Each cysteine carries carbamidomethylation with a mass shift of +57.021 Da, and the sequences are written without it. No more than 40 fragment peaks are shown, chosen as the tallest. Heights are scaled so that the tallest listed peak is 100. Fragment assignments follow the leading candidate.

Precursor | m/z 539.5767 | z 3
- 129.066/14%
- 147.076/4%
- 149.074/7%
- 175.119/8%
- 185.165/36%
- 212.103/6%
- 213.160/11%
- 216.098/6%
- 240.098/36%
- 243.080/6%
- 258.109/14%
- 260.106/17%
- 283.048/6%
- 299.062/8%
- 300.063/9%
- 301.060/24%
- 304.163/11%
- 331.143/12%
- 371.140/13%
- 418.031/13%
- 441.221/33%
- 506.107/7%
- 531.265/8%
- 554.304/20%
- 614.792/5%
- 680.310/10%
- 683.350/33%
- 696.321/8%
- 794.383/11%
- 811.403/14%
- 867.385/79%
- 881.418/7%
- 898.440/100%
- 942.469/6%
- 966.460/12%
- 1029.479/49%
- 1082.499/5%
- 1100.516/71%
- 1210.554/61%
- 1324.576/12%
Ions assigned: y1+ +R at 175.12 | y2+ +E at 304.16 | y3+ +H at 441.22 | y4+ +I at 554.30 | y5+ +E at 683.35 | y6+ +Q at 811.40 | y7+ +S at 898.44 | y8+ +M at 1029.48 | y9+ +A at 1100.52 | y10++ +Q at 614.79 | y11++ +M at 680.31 | b2+ +EQ at 258.11 | y6-NH3+ at 794.38 | y7-NH3+ at 881.42 | y9-H2O+ at 1082.50 | y10-H2O+ at 1210.55 | b2-H2O+ at 240.10 | b3-H2O+ at 371.14 | int(SQ) at 216.10 | int(QM) at 260.11 | int(MQA) at 331.14
Proposed peptides:
1) EQMQAMSQEIHER: 0.99
Mass error: -0.0 ppm; Intensity explained: 66%; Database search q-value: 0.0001; Neutral mass: 1615.708 Da

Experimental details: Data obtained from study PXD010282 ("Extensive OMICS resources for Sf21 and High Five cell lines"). The study covers Spodoptera frugiperda and Trichoplusia ni. Sample details: strain: High Five; material: cells; extract: tryptic peptides, high pH reversed-phase prefractionated; method: MaxQuant Andromeda peak list, HCD FTMS. Cleaved with trypsin. These are deconvoluted peaks, so an ion of higher charge, the precursor included, can appear at its 1+ m/z.